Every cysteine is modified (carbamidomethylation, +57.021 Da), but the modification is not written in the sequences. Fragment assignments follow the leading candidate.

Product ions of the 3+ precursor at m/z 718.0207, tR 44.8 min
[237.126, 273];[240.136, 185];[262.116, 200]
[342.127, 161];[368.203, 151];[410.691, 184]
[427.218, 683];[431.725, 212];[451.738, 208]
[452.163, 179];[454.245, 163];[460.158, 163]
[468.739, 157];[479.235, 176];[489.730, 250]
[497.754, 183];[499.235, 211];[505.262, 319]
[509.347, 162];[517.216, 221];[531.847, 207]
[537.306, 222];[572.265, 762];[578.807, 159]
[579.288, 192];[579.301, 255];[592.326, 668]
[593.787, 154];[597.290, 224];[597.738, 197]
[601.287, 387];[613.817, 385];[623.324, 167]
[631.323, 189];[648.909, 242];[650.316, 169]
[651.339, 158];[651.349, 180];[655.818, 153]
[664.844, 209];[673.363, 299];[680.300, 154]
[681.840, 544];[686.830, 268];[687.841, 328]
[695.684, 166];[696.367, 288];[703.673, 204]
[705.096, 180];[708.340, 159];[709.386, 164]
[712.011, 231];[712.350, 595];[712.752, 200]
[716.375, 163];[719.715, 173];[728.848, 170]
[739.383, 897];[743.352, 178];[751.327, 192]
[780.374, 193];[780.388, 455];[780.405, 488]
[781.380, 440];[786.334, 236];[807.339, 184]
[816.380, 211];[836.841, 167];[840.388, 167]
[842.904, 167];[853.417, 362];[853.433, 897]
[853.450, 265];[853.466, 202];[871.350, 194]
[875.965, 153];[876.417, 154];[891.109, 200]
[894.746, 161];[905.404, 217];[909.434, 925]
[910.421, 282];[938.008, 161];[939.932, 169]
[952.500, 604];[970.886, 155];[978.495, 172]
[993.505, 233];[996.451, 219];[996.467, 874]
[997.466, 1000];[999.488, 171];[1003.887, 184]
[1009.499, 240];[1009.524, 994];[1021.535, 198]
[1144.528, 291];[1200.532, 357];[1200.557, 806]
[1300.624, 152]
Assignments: 537.306 y4+ | 651.349 y5+ | 780.388 y6+ | 909.434 y7+ | 996.467 y8+ | 572.265 y9++ | 1200.557 y10+ | 650.316 y11++ | 479.235 b4+ | 592.326 b5+ | 739.383 b6+ | 853.433 b7+ | 427.218 b7++ | 952.500 b8+ | 1009.524 b9+ | 505.262 b9++ | 578.807 b10++ | 686.830 b12++ | 489.730 y8-H2O++ | 712.011 precursor-H2O+++ | 712.350 precursor-NH3+++ | 997.466 y8+ isotope
Peptide call: VHNQIFNVGFSEENYQVK
Estimated confidence: firm, 99%
Other contenders: none
PTMs: none
Molecular formula: C97H142N26O30
Calculated mass: 2151.0385 Da
Precursor error: +0.8 ppm
Share of listed intensity explained: 42%
Bonds covered: 11 of 17
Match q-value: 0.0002
Organism: Candidatus Lokiarchaeum
Neutral mass: 2151.040 Da
Residues the ladder does not order: V1-Q4, Y15-K18

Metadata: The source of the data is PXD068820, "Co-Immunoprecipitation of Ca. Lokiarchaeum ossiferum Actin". The sample was sourced from Candidatus Lokiarchaeum ossiferum. Sample conditions: material: formaldehyde-crosslinked cell lysate; treatment: IgG beads (control); extract: immunoprecipitation, on-bead digest. The peptides come from proteins digested with trypsin. Tandem mass spectra were obtained on timsTOF HT.